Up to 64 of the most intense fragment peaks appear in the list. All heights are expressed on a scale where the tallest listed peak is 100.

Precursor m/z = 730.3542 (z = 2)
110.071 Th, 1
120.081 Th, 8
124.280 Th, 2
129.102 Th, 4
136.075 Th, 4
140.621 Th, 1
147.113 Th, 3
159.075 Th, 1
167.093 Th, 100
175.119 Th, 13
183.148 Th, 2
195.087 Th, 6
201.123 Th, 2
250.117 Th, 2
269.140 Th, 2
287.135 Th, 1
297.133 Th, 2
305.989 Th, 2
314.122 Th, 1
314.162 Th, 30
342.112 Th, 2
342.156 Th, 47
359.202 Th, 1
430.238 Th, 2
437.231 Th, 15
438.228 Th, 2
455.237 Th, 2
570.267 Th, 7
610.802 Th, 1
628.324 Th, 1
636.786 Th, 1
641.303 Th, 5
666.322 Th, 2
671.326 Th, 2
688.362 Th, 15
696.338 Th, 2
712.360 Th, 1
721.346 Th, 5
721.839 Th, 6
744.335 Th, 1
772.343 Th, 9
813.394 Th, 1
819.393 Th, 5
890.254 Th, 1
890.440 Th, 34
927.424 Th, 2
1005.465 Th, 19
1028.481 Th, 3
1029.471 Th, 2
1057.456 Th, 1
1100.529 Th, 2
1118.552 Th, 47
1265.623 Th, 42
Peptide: H(+57.02)FLDAMPSTVER
Chance of being right: 0.80
Alternative assignments: (+57.02)-HFLDAMPSTVER, 0.10
The fragments leave the site open.
Protein's organism: Clostridioides difficile
Matched peaks under the best match: 175.12 [y1], 688.36 [y6], 819.39 [y7], 890.44 [y8], 1005.47 [y9], 1118.55 [y10], 1265.62 [y11], 342.16 [b2], 455.24 [b3], 570.27 [b4], 641.30 [b5], 772.34 [b6], 287.14 [y2-NH3], 1100.53 [y10-H2O], 437.23 [b3-H2O], 167.09 [a1], 314.16 [a2], 721.35 [precursor-H2O++], 721.84 [precursor-NH3++], 201.12 [int(TV)], 110.07 [immonium H], 120.08 [immonium F]

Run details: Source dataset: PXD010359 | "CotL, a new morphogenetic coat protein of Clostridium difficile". The sample material stems from Clostridioides difficile 630. Recorded for this sample: strain: 630; material: spores; extract: total spore proteins, urea 8 M. The peptides come from proteins digested with trypsin. Mass spectrometer Q Exactive HF, fragmentation HCD.